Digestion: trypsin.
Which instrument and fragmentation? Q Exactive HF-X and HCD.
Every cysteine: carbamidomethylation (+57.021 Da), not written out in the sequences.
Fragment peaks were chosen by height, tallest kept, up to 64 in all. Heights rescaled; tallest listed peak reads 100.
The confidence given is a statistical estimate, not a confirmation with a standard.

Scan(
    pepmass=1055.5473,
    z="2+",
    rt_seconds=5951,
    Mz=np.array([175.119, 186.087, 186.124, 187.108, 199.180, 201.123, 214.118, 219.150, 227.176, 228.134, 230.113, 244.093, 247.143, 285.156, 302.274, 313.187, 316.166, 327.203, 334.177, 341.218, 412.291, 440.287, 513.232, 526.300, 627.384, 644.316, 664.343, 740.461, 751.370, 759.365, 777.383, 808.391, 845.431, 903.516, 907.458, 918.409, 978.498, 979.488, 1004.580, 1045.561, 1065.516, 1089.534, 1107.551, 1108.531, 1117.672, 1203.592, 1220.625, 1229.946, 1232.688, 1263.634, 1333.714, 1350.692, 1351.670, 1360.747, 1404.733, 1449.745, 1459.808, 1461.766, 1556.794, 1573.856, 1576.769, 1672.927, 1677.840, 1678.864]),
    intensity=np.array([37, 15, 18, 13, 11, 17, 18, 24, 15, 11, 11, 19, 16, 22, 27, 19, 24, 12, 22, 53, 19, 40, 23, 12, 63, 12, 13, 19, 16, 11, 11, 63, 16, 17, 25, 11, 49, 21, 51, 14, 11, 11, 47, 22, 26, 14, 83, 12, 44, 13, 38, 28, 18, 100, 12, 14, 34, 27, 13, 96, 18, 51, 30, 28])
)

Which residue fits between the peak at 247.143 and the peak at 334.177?
A residue mass of 87.032, that of serine (S), matches the observed gap of 87.034.

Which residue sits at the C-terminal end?
It is arginine (R).

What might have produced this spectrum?
FVSVTDGAILEAVGSFDNLR - very high, 99%

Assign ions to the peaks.
175.119 [y1]; 219.150 [a2]; 228.134 [internal-AVG]; 244.093 [internal-DGA]; 247.143 [b2]; 316.166 [b3-18]; 334.177 [b3]; 664.343 [y5]; 751.370 [y6]; 759.365 [b8-18]; 777.383 [b8]; 808.391 [y7]; 907.458 [y8]; 978.498 [y9]; 1089.534 [y10-18]; 1107.551 [y10]; 1203.592 [y11-17]; 1220.625 [y11]; 1333.714 [y12]; 1404.733 [y13]; 1461.766 [y14]; 1576.769 [y15]; 1677.840 [y16]

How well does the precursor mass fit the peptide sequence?
Referenced to the computed m/z of 1055.5444, the error is +2.8 ppm.

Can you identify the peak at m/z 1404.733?
You are looking at y13 at m/z 1404.733, which corresponds to the last 13 residues (AILEAVGSFDNLR), charge 1+.